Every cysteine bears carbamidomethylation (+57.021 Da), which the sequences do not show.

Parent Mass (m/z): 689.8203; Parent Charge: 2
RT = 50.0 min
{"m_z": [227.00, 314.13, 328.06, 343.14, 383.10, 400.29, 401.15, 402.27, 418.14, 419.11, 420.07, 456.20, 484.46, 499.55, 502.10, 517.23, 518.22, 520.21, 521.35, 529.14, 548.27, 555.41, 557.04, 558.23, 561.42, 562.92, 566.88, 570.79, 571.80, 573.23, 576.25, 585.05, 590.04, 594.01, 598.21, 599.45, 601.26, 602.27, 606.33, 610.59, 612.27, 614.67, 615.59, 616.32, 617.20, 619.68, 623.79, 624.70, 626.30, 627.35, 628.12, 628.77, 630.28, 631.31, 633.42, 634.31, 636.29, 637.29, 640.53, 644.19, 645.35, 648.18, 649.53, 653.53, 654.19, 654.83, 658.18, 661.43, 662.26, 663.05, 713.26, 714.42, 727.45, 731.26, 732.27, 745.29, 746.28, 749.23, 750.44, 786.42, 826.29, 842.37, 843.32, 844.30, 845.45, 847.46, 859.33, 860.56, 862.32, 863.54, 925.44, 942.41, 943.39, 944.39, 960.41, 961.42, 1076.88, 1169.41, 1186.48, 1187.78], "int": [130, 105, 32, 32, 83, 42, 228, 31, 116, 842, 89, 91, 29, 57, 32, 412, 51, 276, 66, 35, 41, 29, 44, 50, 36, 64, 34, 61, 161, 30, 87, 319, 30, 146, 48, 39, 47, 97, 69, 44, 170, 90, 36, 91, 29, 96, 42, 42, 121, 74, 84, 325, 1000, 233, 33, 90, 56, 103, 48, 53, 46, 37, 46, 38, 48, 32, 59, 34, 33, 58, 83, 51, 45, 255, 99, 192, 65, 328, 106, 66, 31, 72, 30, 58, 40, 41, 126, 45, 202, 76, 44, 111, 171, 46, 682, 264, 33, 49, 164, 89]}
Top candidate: SSKDVIDNTPESS [secure]
Mods: none
Error: +0.1 ppm
Explained intensity: 60%
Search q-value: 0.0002
Protein match: V-type proton ATPase subunit B (vma2, P31411)
Protein's organism: Schizosaccharomyces pombe
Precursor neutral mass: 1377.626 Da
Stretches of unproven order: S1-D4, P10-E11
Peak labels: 419.11 is y4, 520.21 is y5, 634.31 is y6, 749.23 is y7, 862.32 is y8, 961.42 is y9, 418.14 is b4, 517.23 is b5, 630.28 is b6, 745.29 is b7, 859.33 is b8, 960.41 is b9, 1186.48 is b11, 731.26 is y7-H2O, 844.30 is y8-H2O, 612.27 is b6-H2O, 842.37 is b8-NH3, 942.41 is b9-H2O, 1169.41 is b11-NH3, 602.27 is a6, 401.15 is b4-NH3 or y4-H2O, 637.29 is b12^2+ or y12-H2O^2+, 943.39 is b9-NH3 or y9-H2O, 420.07 is y4 isotope, 518.22 is b5 isotope, 521.35 is y5 isotope, 631.31 is b6 isotope, 732.27 is y7-H2O isotope, 746.28 is b7 isotope, 843.32 is b8-NH3 isotope, 845.45 is y8-H2O isotope

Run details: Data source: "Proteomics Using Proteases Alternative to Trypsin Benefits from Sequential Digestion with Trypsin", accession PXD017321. Sample source (organism): Schizosaccharomyces pombe OY26. The sample: strain: oy26; material: whole cell lysate; extract: in-gel digest with GluC. The peptides result from digestion with Glu-C. Which instrument and fragmentation? LTQ Orbitrap Elite and CID. Fragment masses are of low resolution, good to about 0.5 m/z.